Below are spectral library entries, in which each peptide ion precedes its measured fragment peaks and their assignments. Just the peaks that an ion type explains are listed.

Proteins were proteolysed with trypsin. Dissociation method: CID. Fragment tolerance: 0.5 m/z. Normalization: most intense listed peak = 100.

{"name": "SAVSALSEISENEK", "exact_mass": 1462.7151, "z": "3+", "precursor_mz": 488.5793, "msms": [[303.57, 12, "y5^2"], [373.24, 11, "b8^2"], [389.92, 7, "y3"], [424.65, 13, "y7^2"], [429.66, 100, "b9^2"], [468.12, 29, "y8^2"], [473.09, 33, "b10^2"], [482.26, 46, "parent-H2O^3"], [519.05, 24, "y4"], [519.98, 7, "y4 13C"], [603.48, 12, "y11^2"], [606.06, 97, "y5"], [607.04, 26, "y5 13C"], [653.27, 37, "y12^2"], [719.09, 20, "y6"], [745.10, 27, "b8"], [746.08, 14, "b8 13C"]]}
P(correct): 0.99

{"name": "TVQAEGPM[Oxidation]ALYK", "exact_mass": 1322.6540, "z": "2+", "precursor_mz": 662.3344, "msms": [[310.03, 12, "y2"], [329.02, 9, "b3"], [423.03, 9, "y3"], [562.29, 100, "y10^2"], [653.61, 63, "parent-H2O^2"], [795.12, 34, "y7"]]}
P(correct): 0.99